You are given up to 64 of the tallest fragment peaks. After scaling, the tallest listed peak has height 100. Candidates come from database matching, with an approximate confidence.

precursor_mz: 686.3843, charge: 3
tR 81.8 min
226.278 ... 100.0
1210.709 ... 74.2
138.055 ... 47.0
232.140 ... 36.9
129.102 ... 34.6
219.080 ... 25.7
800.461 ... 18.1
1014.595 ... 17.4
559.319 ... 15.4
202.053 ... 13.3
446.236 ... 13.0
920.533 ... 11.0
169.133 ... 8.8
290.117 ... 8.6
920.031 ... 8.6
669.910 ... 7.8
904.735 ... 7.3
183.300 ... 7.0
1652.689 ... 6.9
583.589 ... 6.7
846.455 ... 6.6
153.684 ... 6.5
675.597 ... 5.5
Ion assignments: {"232.140": "y2", "446.236": "y4", "559.319": "y5", "800.461": "y7", "1014.595": "y9", "1210.709": "y11", "669.910": "y12²⁺", "920.031": "y18²⁺", "219.080": "b2", "290.117": "b3", "920.533": "y18²⁺ 13C"}
Best hit: AM[+15.9949]ATGVTAKPVTILQIVDGR - fairly confident
PTMs: oxidation on M2 | Precursor mass error: -1.9 ppm | Matched intensity: 49% | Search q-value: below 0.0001 | Precursor neutral mass: 2056.131 Da | Order not shown by the fragments: A1-M2, T4-A8, P10-V11, T12-I13, L14-Q15, V17-D18, G19-R20

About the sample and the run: Species in the dataset: Synechocystis sp. PCC 6803 and Chlamydomonas reinhardtii. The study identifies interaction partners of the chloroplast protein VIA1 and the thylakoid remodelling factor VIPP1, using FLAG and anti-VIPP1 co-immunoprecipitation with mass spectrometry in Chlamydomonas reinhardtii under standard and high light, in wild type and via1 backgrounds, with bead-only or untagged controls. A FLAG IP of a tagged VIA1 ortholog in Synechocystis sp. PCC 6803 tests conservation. Recorded for this sample: extract: co-immunoprecipitation eluate, in-gel trypsin digest. The proteins were cleaved with trypsin. These are HCD spectra.